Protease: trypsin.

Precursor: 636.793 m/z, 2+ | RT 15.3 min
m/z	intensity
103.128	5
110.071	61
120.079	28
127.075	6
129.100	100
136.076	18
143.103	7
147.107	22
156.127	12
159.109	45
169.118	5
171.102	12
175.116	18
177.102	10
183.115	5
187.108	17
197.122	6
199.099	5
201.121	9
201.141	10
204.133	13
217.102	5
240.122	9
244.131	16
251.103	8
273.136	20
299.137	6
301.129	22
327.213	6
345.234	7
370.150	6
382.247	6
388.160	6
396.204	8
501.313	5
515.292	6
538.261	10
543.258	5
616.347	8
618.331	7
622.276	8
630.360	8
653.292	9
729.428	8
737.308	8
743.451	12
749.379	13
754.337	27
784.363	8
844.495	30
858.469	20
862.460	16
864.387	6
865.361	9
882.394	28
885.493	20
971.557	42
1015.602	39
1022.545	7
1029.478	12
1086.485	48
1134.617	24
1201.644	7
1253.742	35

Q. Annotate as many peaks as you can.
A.
y_1 +R: 175.116
y_4 +EYA: 538.261
y_5 +D: 653.292
y_6 +T: 754.337
y_7 +Q: 882.394
y_8 +F: 1029.478
y_9 +G: 1086.485
b_2 +SV: 187.108
b_3 +G: 244.131
b_8: 864.387
y_6-NH3: 737.308
y_7-NH3: 865.361
immonium F: 120.079
immonium Y: 136.076

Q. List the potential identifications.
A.
- SVGFQTDEYAR, 0.99